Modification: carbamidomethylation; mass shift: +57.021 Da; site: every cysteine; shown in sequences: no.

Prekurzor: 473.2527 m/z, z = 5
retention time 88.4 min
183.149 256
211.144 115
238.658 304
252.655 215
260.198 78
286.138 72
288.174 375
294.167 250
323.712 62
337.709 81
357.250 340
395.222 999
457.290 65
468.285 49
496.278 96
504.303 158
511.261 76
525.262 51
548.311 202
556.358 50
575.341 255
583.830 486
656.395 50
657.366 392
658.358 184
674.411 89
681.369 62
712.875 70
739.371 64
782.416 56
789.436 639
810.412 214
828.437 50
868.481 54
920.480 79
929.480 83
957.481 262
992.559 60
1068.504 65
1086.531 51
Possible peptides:
1) RHPLAVDMEFAARPDGLEPLK: 0.99
Share of listed intensity explained: 76%; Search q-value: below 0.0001; Protein match: Substrate-binding region of ABC-type glycine betaine transport system: QATfamily (Rmet_0800, Q1LQ90); Precursor neutral mass: 2361.227 Da; Order taken from the database: R1-H2, P3-L4, A12-R13, P14-D15, G16-E18, L20-K21
Peaks accounted for:
183.149 256 "internal-PL-CO"
211.144 115 "internal-PL"
238.658 304 "unassigned"
252.655 215 "b4++"
260.198 78 "y2"
286.138 72 "internal-AVD"
288.174 375 "b5++"
294.167 250 "b2"
323.712 62 "unassigned"
337.709 81 "b6++"
357.250 340 "y3"
395.222 999 "b7++"
457.290 65 "unassigned"
468.285 49 "y4-H2O"
496.278 96 "internal-PLAVD"
504.303 158 "b4"
511.261 76 "unassigned"
525.262 51 "b9++"
548.311 202 "y10++"
556.358 50 "unassigned"
575.341 255 "b5"
583.830 486 "y11++"
656.395 50 "y6"
657.366 392 "y12++"
658.358 184 "unassigned"
674.411 89 "b6"
681.369 62 "unassigned"
712.875 70 "y13-H2O++"
739.371 64 "unassigned"
782.416 56 "unassigned"
789.436 639 "b7"
810.412 214 "unassigned"
828.437 50 "unassigned"
868.481 54 "y8"
920.480 79 "b8"
929.480 83 "unassigned"
957.481 262 "unassigned"
992.559 60 "unassigned"
1068.504 65 "unassigned"
1086.531 51 "unassigned"

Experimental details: The sample under study is from Cupriavidus metallidurans CH34. The sample: medium: Tris-buffered mineral salt medium with sodium gluconate. The digest was prepared with trypsin. Tandem mass spectra were obtained on Orbitrap Exploris 480 by means of HCD fragmentation.